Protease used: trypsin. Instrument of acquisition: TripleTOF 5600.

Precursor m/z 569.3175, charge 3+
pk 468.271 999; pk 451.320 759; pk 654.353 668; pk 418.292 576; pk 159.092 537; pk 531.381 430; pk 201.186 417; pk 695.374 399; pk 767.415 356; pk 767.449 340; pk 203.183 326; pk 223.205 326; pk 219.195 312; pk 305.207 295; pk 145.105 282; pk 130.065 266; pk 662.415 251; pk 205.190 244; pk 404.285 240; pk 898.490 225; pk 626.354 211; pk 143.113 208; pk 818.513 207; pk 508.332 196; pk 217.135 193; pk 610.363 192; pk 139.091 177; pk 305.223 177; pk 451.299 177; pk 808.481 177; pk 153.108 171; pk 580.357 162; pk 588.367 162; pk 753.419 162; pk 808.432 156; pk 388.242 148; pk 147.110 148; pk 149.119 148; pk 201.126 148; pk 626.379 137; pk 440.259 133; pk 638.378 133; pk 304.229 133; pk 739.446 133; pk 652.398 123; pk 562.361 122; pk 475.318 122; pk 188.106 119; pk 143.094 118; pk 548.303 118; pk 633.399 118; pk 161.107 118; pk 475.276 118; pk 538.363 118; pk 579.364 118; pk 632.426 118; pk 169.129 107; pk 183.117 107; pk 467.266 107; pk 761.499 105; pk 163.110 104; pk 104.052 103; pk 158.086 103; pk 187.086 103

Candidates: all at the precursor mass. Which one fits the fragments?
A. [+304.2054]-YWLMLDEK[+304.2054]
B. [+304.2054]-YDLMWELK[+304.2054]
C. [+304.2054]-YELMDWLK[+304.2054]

Best fit: A
Matches among the b and y ions: 7 for A, 3 for B and 2 for C.

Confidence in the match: 98%
Ion assignments: 104.052 -> imm. M; 159.092 -> imm. W; 451.320 -> y1+; 468.271 -> b1+; 562.361 -> y2-H2O+; 580.357 -> y2+; 626.354 -> a2+; 654.353 -> b2+; 739.446 -> a3+; 767.449 -> b3+; 808.481 -> y4+; 898.490 -> b4+